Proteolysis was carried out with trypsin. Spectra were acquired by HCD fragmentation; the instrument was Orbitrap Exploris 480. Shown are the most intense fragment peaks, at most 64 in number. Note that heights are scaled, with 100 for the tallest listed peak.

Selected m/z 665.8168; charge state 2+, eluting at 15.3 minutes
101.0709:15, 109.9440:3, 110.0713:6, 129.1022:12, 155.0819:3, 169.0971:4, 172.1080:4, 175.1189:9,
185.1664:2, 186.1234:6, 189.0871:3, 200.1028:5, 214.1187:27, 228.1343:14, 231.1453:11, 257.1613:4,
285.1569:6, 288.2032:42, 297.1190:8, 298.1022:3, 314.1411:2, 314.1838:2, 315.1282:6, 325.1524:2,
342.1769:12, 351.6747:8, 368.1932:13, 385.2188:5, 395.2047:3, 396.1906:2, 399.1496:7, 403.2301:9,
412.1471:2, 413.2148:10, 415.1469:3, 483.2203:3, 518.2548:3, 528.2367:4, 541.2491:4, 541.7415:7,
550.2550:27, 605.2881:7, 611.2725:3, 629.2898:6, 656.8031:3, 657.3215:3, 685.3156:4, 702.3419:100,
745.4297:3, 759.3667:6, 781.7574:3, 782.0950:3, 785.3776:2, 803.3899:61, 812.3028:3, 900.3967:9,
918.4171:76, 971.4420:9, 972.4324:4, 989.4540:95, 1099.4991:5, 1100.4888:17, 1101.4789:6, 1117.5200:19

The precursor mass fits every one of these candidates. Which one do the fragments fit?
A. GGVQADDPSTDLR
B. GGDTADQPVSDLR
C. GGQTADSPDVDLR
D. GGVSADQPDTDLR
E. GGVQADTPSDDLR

E (GGVQADTPSDDLR). How many b and y ions match? 11 for A, 3 for B, 3 for C, 5 for D and 16 for E.

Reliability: 0.99
What each peak is: immonium Q at 101.0709, internal QA-CO at 172.1080, y1 at 175.1189, a3 at 186.1234, internal QA at 200.1028, b3 at 214.1187, internal VQ at 228.1343, internal GVQ at 285.1569, y2 at 288.2032, a4 at 314.1838, internal QAD at 315.1282, b4-NH3 at 325.1524, b4 at 342.1769, y6++ at 351.6747, y3-H2O at 385.2188, b5-H2O at 395.2047, b5-NH3 at 396.1906, y3 at 403.2301, b5 at 413.2148, internal PSDD at 415.1469, y4 at 518.2548, b6 at 528.2367, y10-H2O++ at 550.2550, y5 at 605.2881, b7-H2O at 611.2725, b7 at 629.2898, y6-NH3 at 685.3156, y6 at 702.3419, y7-H2O at 785.3776, y7 at 803.3899, y8 at 918.4171, y9-H2O at 971.4420, y9-NH3 at 972.4324, y9 at 989.4540, y10-H2O at 1099.4991, y10-NH3 at 1100.4888, y10 at 1117.5200